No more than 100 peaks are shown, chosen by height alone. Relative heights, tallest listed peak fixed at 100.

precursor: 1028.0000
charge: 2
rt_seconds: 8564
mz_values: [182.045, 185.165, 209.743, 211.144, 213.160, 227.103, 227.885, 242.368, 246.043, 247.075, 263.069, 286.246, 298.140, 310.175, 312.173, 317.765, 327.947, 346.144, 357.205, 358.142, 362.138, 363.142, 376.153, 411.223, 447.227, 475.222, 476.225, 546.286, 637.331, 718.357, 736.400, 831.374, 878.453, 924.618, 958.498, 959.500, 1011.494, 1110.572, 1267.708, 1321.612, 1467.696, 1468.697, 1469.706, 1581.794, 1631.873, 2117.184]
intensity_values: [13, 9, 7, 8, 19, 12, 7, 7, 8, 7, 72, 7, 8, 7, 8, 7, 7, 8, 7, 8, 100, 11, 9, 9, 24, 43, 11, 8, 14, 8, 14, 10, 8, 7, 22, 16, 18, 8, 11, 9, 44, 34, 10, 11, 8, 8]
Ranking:
- DM(+15.99)VILPEMVGSMVGVYNGK, probability 90%
Elemental formula: C89H147N21O28S3
Precursor mass error: -1.6 ppm
Matched intensity: 67%
Backbone bonds with an ion: 8 of 18
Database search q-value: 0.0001
Protein: 40S ribosomal protein S15 (RPS15, A0A671UJX3)
Organism: Sparus aurata
Residues the ladder does not order: D1-M2, P6-M8, G10-M12, G14-K19
Assignments:
637.331,y6
736.400,y7
1011.494,y10
1110.572,y11
1467.696,y14
263.069,b2
362.138,b3
475.222,b4
298.140,b3-CH4SO
411.223,b4-CH4SO
447.227,a4
185.165,VI-CO internal
211.144,LP internal
213.160,VI internal
227.103,PE internal
358.142,PEM internal
363.142,b3 13C
476.225,b4 13C
1468.697,y14 13C
1469.706,y14 13C2

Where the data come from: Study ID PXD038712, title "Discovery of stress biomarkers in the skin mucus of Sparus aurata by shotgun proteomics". Sample origin: Sparus aurata. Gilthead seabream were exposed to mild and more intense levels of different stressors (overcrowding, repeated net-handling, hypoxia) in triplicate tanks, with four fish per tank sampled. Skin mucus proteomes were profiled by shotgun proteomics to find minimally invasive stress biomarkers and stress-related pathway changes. Sample conditions: material: skin mucus; treatment: hypoxia. Proteolytic enzyme: trypsin. The instrument used was Q Exactive.